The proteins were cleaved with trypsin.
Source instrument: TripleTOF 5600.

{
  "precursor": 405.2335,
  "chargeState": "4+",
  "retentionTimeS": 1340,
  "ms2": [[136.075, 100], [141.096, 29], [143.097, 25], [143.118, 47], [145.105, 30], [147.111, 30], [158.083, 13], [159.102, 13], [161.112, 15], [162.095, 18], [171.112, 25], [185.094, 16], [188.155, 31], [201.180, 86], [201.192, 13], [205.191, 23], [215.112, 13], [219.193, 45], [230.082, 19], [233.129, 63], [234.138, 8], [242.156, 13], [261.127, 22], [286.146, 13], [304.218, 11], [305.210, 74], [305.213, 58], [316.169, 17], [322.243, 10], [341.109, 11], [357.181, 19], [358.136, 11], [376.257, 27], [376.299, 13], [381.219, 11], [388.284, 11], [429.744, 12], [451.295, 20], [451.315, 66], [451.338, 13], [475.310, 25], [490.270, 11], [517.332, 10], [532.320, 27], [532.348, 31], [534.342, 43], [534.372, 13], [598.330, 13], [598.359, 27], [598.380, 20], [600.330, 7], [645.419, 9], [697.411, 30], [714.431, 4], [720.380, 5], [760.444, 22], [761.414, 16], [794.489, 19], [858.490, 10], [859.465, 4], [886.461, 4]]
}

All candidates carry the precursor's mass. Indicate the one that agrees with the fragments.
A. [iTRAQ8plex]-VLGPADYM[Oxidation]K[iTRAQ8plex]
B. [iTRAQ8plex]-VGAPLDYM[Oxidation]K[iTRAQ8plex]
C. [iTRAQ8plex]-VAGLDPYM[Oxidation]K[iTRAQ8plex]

C fits best. Matched fragment ions of the b and y series: 4 for A, 5 for B and 10 for C.

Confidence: 0.99
Fragment annotation: 451.315 = y1, 598.359 = y2, 761.414 = y3, 381.219 = y3^2, 858.490 = y4, 429.744 = y4^2, 475.310 = b2, 532.348 = b3, 645.419 = b4, 760.444 = b5, 697.411 = y3-CH4SO, 376.299 = a1, 286.146 = int(GLD), 357.181 = int(AGLD), 136.075 = Imm-Y, 305.213 = whole tag